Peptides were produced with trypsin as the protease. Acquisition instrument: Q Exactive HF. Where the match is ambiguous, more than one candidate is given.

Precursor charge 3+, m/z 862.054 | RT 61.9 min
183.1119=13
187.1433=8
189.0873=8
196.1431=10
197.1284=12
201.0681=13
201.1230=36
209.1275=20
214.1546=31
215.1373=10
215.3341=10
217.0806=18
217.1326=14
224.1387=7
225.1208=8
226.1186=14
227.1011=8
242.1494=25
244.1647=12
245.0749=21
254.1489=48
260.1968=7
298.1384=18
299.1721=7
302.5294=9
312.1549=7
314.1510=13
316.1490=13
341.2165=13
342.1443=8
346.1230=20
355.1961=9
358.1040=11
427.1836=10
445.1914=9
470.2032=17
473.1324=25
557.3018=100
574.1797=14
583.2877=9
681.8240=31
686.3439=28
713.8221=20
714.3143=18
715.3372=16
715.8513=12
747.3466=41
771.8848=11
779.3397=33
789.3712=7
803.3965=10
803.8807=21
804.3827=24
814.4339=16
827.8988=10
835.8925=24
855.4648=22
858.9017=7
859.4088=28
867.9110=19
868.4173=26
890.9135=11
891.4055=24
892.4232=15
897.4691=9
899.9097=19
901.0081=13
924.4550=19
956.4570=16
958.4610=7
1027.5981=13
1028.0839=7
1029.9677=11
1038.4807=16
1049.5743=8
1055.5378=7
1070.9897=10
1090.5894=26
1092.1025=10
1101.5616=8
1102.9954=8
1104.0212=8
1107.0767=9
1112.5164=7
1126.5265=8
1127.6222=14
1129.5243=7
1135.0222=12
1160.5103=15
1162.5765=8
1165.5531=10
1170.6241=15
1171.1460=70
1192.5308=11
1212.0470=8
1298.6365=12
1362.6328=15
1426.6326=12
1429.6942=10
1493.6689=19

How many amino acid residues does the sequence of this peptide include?
Its length is 22 residues.

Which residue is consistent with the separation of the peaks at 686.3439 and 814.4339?
The observed gap, 128.0900, agrees with the residue mass of lysine (K), 128.0950.

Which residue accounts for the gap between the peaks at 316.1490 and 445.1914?
The separation is 129.0424, consistent with glutamate (E) at residue mass 129.0426.

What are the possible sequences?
{"VTDEC(+125.05)IQIMGGM(+15.99)GFM(+15.99)KEPGVER": 0.98}

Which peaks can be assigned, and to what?
557.3018 = y5, 686.3439 = y6, 814.4339 = y7, 1165.5531 = y10, 583.2877 = y10^2, 1426.6326 = y13, 713.8221 = y13^2, 779.3397 = y14^2, 835.8925 = y15^2, 899.9097 = y16^2, 956.4570 = y17^2, 1135.0222 = y19^2, 1192.5308 = y20^2, 201.1230 = b2, 316.1490 = b3, 445.1914 = b4, 897.4691 = y8-CH4SO, 1101.5616 = y10-CH4SO, 1362.6328 = y13-CH4SO, 681.8240 = y13-CH4SO^2, 747.3466 = y14-CH4SO^2, 803.8807 = y15-CH4SO^2, 867.9110 = y16-CH4SO^2, 890.9135 = y16-H2O^2, 891.4055 = y16-NH3^2, 924.4550 = y17-CH4SO^2, 183.1119 = b2-H2O, 298.1384 = b3-H2O, 427.1836 = b4-H2O, 254.1489 = PGV internal, 346.1230 = TDE internal, 355.1961 = KEP internal, 470.2032 = C(+125.05)IQ internal, 473.1324 = DEC(+125.05) internal, 574.1797 = TDEC(+125.05) internal, 804.3827 = y15-CH4SO^2 isotope, 868.4173 = y16-CH4SO^2 isotope